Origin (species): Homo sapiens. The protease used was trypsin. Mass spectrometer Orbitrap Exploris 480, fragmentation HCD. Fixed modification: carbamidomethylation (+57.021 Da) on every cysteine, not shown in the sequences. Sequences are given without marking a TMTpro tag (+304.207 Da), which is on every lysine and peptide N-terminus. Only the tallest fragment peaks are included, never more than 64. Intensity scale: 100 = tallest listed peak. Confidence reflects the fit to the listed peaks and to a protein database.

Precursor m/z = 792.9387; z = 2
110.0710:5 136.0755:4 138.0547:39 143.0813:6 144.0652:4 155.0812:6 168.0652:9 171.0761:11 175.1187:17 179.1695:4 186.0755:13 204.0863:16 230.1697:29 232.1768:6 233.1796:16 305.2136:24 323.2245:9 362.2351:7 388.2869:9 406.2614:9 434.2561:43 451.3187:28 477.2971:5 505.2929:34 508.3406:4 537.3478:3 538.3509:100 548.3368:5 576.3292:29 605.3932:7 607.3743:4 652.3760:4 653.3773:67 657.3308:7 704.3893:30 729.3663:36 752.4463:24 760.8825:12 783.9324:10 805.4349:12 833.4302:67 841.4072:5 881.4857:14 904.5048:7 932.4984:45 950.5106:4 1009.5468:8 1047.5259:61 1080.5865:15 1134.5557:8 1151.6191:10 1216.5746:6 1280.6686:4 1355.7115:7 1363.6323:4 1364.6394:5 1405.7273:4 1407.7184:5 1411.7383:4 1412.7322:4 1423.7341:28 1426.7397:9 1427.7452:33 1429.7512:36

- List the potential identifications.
  EAAQEVDSK
Probability correct: 99%
Next best: none

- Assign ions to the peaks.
  m/z 538.3509: y2
m/z 653.3773: y3
m/z 833.4302: b5
m/z 1047.5259: b7
m/z 932.4984: b6
m/z 434.2561: b1
m/z 505.2929: b2
m/z 704.3893: b4
m/z 576.3292: b3
m/z 451.3187: y1
m/z 752.4463: y4
m/z 305.2136: tag ion
m/z 1080.5865: y7
m/z 881.4857: y5
m/z 805.4349: a5
m/z 783.9324: precursor-H2O 2+
m/z 1151.6191: y8
m/z 406.2614: a1
m/z 1134.5557: b8
m/z 1009.5468: y6
m/z 904.5048: a6
m/z 143.0813: internal AA
m/z 548.3368: a3
m/z 477.2971: a2

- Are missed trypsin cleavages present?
  It has none.

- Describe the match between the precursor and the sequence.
  The calculated m/z equals 792.9399; accordingly, the error equals -1.5 ppm.

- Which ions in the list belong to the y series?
  y1, y2, y3, y4, y5, y6, y7 and y8.

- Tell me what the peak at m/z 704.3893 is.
  mz=704.3893; ion=b4; description=the first 4 residues (EAAQ), charge 1+